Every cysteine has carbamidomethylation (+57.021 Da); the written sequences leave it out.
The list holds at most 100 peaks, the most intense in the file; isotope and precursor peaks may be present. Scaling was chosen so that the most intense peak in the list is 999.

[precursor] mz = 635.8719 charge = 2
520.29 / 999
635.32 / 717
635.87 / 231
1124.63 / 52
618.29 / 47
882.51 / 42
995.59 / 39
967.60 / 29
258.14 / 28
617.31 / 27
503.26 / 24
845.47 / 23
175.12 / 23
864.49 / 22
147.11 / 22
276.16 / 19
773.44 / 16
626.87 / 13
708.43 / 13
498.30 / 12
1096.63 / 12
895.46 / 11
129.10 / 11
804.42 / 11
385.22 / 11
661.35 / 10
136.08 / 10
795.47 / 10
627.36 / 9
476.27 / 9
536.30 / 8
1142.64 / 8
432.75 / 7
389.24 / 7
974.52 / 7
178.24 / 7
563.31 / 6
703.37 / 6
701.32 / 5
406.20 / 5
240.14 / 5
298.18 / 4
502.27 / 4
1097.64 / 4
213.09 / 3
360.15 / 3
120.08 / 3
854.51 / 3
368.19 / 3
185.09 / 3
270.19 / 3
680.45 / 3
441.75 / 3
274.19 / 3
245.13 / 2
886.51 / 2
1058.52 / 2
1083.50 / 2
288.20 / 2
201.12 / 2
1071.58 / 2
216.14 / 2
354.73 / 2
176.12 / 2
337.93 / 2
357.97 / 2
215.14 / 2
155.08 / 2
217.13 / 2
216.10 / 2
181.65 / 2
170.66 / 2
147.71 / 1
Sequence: LRDIPLSSLEK
Reliability: secure
Not ruled out: none in contention
PTMs: none; Calculated mass: 1269.7293 Da; Share of listed intensity explained: 24%
Interpreted peaks:
y_1-H2O 129.10
y_1 147.11
y_2-H2O 258.14
b_2 270.19
y_2 276.16
b_5²⁺ 298.18
b_6²⁺ 354.73
b_3-NH3 368.19
b_3 385.22
y_3 389.24
b_8-H2O²⁺ 432.75
b_8²⁺ 441.75
y_4 476.27
b_4 498.30
y_5 563.31
prec-H2O²⁺ 626.87
prec-H2O²⁺ iso1 627.36
prec²⁺ 635.87
a_6 680.45
b_6 708.43
y_7 773.44
b_7 795.47
a_8 854.51
b_8-H2O 864.49
b_8 882.51
y_8 886.51
a_9 967.60
b_9 995.59
a_10 1096.63
b_10 1124.63

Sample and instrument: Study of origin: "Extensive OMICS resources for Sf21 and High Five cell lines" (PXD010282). Species listed for the study: Spodoptera frugiperda and Trichoplusia ni. The sample: strain: High Five; material: cells; extract: tryptic peptides, high pH reversed-phase prefractionated; method: MaxQuant Andromeda peak list, HCD FTMS. The proteins were cleaved with trypsin. Multiply charged fragments may be listed at their singly charged m/z, since the data were charge-deconvoluted.